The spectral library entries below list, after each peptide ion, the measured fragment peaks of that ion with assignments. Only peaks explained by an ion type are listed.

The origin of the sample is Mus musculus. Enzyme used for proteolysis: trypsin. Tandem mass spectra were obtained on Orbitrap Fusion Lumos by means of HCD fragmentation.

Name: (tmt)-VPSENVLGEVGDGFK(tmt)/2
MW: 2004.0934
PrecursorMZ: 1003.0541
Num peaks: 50
157.097 1 internal VG
167.082 1 internal PS-18
185.092 3 internal PS
230.170 100 cleaved tag
244.093 1 internal EN
296.124 4 internal PSE-18
301.244 53 a1
314.135 3 internal PSE
329.239 51 b1
331.125 2 internal SEN
343.162 1 internal ENV
376.276 20 y1
426.292 1 b2
428.178 12 internal PSEN
485.329 1 a3
513.324 3 b3
523.344 5 y2
527.246 12 internal PSENV
580.366 56 y3
614.372 3 a4
640.330 3 internal PSENVL
642.367 6 b4
677.383 1 y4-18
695.393 6 y4
728.414 3 a5
752.414 22 y5
756.409 15 b5
827.483 6 a6
851.482 14 y6
855.478 10 b6
962.516 1 y7-18
968.561 6 b7
980.526 4 y7
981.529 5 y7 13C
1019.537 2 y8-18
1020.539 2 y8-18 13C
1025.583 3 b8
1026.586 3 b8 13C
1037.546 24 y8
1126.631 2 a9
1127.633 2 a9 13C
1150.631 14 y9
1151.633 20 y9 13C
1154.626 6 b9
1249.700 3 y10
1253.694 2 b10
1363.742 3 y11
1425.742 3 b12
1475.771 1 y12-17
1676.870 6 y14
Estimated probability: 0.99

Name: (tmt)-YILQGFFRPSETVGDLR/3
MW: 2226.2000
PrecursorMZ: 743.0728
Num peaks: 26
120.081 8 immonium F
136.076 3 immonium Y
158.092 3 y1-17
175.119 19 y1
230.170 100 cleaved tag
271.176 5 y2-17
288.203 46 y2
365.238 4 a1
393.233 8 b1
506.318 7 b2
619.401 7 b3
627.865 3 b8^2
737.069 3 parent-18^3
747.460 8 b4
784.425 4 b11^2
804.481 8 b5
834.951 4 b12^2
861.449 7 y15^2
884.488 3 b13^2
934.517 4 b6-17
951.552 5 b6
970.509 27 b15^2
973.495 12 y9
1098.620 2 b7
1259.639 2 y11-17
1463.727 3 y13-17
Estimated probability: 0.99